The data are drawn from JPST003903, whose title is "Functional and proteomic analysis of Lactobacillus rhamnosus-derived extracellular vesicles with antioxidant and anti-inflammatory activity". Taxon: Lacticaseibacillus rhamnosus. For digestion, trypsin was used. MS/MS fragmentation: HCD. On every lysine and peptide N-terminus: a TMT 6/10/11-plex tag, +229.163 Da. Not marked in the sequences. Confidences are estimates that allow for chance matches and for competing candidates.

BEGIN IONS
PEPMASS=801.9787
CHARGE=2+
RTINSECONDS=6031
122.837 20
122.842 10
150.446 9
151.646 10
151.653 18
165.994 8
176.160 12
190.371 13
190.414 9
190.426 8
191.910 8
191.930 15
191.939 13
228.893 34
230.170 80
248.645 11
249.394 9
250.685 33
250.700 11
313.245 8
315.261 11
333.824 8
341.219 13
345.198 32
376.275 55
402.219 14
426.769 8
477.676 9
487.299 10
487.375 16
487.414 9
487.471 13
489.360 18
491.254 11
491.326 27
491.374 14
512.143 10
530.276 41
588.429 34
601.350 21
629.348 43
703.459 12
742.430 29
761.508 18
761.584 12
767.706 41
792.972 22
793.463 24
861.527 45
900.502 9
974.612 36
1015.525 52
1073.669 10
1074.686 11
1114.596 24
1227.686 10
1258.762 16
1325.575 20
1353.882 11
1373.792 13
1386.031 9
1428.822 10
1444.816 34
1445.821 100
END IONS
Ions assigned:
tag ion: 230.170
internal-QVI: 341.219
b1: 345.198
y1: 376.275
b2: 402.219
y2: 489.360
b3: 530.276
y3: 588.429
a4: 601.350
b4: 629.348
y4: 703.459
b5: 742.430
parent-H2O(2+): 792.972
parent-NH3(2+): 793.463
y6: 861.527
b7: 900.502
y7: 974.612
b8: 1015.525
y8: 1073.669
b9: 1114.596
b10: 1227.686
y10: 1258.762
Top candidate: DGQVIGTDVLK (high, 99%)
Formula: C65[13C]8H125N15[15N]2O22
Monoisotopic mass: 1601.9394 Da
From protein: Xanthine phosphoribosyltransferase (xpt, A0AAP8J3Y0)
Location: 23-33
Observed mass: 1601.943 Da
Residues whose order the peaks leave open: G6-T7